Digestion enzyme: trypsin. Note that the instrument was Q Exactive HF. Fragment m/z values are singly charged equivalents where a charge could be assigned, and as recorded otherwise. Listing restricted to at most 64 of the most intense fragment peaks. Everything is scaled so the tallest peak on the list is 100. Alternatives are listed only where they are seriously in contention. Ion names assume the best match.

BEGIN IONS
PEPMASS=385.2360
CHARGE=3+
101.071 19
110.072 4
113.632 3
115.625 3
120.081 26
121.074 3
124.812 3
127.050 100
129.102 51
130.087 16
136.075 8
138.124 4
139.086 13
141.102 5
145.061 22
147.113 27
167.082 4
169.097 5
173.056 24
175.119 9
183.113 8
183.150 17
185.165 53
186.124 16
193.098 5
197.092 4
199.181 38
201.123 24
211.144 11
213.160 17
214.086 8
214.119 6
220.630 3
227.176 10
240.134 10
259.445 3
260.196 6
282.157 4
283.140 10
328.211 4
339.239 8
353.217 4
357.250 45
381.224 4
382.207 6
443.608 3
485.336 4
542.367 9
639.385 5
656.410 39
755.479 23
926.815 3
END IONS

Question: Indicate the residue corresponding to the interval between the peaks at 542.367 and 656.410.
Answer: That is a gap of 114.043, so it matches asparagine (N) (residue mass 114.043).

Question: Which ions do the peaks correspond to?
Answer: 129.102 [y1-H2O]; 130.087 [y1-NH3]; 145.061 [a2]; 147.113 [y1]; 173.056 [b2]; 260.196 [y2]; 339.239 [y3-H2O]; 357.250 [y3]; 542.367 [y5]; 639.385 [y6-NH3]; 656.410 [y6]; 755.479 [y7]

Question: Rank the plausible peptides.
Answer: GDIIVNGKPIK (99%)

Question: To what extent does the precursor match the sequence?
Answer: Referenced to the computed m/z of 385.2362, the error is -0.4 ppm.

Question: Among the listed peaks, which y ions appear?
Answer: y1, y2, y3, y5, y6 and y7.

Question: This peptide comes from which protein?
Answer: Small ribosomal subunit protein uS9 (rpsI, Q0KED8), residues 26 to 36.